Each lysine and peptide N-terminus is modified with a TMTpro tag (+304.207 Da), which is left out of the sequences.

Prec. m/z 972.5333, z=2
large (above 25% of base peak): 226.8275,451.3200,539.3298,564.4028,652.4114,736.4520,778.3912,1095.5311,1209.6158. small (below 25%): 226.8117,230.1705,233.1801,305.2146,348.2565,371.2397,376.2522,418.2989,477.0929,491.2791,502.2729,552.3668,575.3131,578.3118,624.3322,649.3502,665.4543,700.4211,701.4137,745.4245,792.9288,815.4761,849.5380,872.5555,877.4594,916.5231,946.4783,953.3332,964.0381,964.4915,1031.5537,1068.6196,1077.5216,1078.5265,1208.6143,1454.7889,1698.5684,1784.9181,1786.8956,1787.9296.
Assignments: [(451.3200, "y1 +K"), (552.3668, "y2 +T"), (736.4520, "y4 +PS"), (849.5380, "y5 +I"), (376.2522, "b1 +A"), (491.2791, "b2 +D"), (578.3118, "b3 +S"), (649.3502, "b4 +A"), (778.3912, "b5 +E"), (877.4594, "b6 +V"), (964.4915, "b7 +S"), (1095.5311, "b8 +M"), (1208.6143, "b9 +I"), (946.4783, "b7-H2O"), (1077.5216, "b8-H2O"), (348.2565, "a1"), (305.2146, "whole tag"), (1078.5265, "b8-H2O+i")]
First choice: ADSAEVSMIPSTK, high
Modified residues: only the fixed ones | Formula: C71[13C]14H144N16[15N]4O28S | Calculated monoisotopic mass: 1943.0531 Da | Precursor error: -0.5 ppm | Intensity explained: 49% | Cleavages seen: 11 of 12 | Observed mass: 1943.052 Da

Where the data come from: Cleavage enzyme: trypsin. The spectra were recorded on Orbitrap Fusion Lumos.